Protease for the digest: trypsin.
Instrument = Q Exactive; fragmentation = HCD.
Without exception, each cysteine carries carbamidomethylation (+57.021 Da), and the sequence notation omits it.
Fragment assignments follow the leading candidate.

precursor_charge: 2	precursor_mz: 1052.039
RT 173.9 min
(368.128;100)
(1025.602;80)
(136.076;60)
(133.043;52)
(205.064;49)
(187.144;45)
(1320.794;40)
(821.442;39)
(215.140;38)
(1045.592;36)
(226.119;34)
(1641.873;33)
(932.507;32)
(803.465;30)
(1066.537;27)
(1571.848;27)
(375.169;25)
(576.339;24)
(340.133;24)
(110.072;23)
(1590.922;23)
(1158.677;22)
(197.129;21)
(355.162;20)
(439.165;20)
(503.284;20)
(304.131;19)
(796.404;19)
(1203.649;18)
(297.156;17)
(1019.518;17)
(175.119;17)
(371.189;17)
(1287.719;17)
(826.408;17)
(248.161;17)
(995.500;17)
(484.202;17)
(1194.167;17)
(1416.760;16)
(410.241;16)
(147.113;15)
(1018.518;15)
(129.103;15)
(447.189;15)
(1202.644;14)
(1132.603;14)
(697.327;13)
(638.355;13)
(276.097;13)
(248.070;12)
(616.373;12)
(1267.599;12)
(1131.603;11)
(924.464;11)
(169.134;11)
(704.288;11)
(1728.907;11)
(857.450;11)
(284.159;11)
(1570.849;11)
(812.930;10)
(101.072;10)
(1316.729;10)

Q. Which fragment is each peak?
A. 147.113 -> y1 +K, 248.161 -> y2 +T, 576.339 -> y5 +NTL, 803.465 -> y7 +NI, 932.507 -> y8 +E, 1045.592 -> y9 +L, 1158.677 -> y10 +L, 1287.719 -> y11 +E, 1416.760 -> y12 +E, 1641.873 -> y14 +PQ, 821.442 -> y14 2+, 1728.907 -> y15 +S, 215.140 -> b2 +TL, 375.169 -> b3 +C, 129.103 -> y1-H2O, 812.930 -> y14-NH3 2+, 197.129 -> b2-H2O, 187.144 -> a2, 355.162 -> internal-PQE, 484.202 -> internal-PQEE, 101.072 -> imm(Q), 133.043 -> imm(C(cam))

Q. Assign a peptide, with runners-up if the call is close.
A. TLCSPQEELLENINTLTK
P(correct): 99%

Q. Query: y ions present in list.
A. y1, y2, y5, y7, y8, y9, y10, y11, y12, y14 and y15.

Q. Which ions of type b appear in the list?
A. b2 and b3.